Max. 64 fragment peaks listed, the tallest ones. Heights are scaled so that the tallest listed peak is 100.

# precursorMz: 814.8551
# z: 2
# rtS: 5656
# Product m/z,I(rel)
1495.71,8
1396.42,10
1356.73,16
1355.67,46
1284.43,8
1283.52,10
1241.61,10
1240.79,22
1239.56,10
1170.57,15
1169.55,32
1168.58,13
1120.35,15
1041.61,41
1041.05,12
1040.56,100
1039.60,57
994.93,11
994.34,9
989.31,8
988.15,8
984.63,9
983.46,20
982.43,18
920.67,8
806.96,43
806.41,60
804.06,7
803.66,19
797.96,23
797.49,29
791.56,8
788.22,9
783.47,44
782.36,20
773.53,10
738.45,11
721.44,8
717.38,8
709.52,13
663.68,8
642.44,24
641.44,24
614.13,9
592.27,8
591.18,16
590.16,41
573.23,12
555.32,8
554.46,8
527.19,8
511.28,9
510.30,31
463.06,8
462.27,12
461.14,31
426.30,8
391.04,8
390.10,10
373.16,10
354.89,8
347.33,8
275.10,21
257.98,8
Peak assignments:
| m/z | ion |
|---|---|
| 1039.60 | y9 |
| 590.16 | b5 |
| 510.30 | y4 |
| 461.14 | b4 |
| 641.44 | y5 |
| 275.10 | b2 |
| 982.43 | y8 |
| 591.18 | b5 isotope |
| 1168.58 | y10 |
| 462.27 | b4 isotope |
| 573.23 | b5-NH3 |
| 390.10 | b3 |
| 1239.56 | y11 |
| 373.16 | b3-NH3 |
| 511.28 | y4 isotope |
| 257.98 | b2-NH3 |
| 347.33 | y3 |
Match: NC[+57.0215]DAEGPLMMYISK [almost certain, 99%]
Modified residues: carbamidomethylation on C2
Calculated mass: 1627.7044 Da
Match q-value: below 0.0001
Protein match: Tr-type G domain-containing protein (AB1Y20_000861, A0AB34K9V7)
Organism: Prymnesium parvum
Residues whose order the peaks leave open: N1-C2, P7-M9, I12-K14

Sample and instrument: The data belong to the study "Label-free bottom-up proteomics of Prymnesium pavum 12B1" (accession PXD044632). The sample was prepared from Prymnesium parvum. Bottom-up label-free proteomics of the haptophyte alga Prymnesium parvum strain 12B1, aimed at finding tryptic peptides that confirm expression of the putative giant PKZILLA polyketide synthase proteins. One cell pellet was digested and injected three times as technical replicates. Conditions of this sample: strain: 12B1; material: lyophilized cell pellet; extract: tryptic peptides (urea/SDS lysate). The proteins underwent trypsin digestion. Spectra were recorded on Orbitrap Fusion using CID fragmentation. Fragments were measured at unit resolution, so match them within 0.5 m/z.